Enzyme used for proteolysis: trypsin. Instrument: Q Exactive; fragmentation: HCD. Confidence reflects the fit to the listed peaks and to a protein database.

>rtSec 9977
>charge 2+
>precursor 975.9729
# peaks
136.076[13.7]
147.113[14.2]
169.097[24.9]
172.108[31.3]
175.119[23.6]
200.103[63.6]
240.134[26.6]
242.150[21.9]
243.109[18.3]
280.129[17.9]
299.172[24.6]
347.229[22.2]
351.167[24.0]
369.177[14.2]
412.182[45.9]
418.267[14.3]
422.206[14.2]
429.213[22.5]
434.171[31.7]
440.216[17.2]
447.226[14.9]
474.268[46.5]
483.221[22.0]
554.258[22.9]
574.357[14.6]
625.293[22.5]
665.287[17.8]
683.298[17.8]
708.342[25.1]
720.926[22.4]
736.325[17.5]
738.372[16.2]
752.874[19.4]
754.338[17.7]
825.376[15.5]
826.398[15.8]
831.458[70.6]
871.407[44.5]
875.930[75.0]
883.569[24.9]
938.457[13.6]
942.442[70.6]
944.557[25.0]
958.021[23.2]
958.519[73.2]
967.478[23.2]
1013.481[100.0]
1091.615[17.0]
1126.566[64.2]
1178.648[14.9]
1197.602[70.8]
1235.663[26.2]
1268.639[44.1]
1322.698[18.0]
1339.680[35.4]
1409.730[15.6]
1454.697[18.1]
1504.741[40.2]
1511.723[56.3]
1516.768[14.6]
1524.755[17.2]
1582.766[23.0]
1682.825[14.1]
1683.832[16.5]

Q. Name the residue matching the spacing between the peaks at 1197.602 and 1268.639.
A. The difference is 71.037, which corresponds to alanine (A), residue mass 71.037.

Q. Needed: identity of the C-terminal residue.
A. It is arginine (R).

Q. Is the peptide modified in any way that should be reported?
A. No.

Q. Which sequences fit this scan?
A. EAPAAGDAAALAAYNNTFGR
Match confidence: 99%

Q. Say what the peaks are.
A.
immonium Y: 136.076
int(AP): 169.097
y1: 175.119
int(AAG): 200.103
int(APA): 240.134
b3-18: 280.129
b4-18: 351.167
b4: 369.177
int(PAAGD): 412.182
b5-18: 422.206
b5: 440.216
int(PAAGDA): 483.221
b8-18: 665.287
b8: 683.298
y6: 708.342
b9-18: 736.325
b9: 754.338
b10: 825.376
y7: 871.407
y18^2: 875.930
b11: 938.457
y8: 942.442
y9: 1013.481
y10: 1126.566
y11: 1197.602
y12: 1268.639
y13: 1339.680
y14: 1454.697
y15: 1511.723
y16: 1582.766

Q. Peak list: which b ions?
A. b4, b5, b8, b9, b10 and b11.

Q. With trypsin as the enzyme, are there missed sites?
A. None.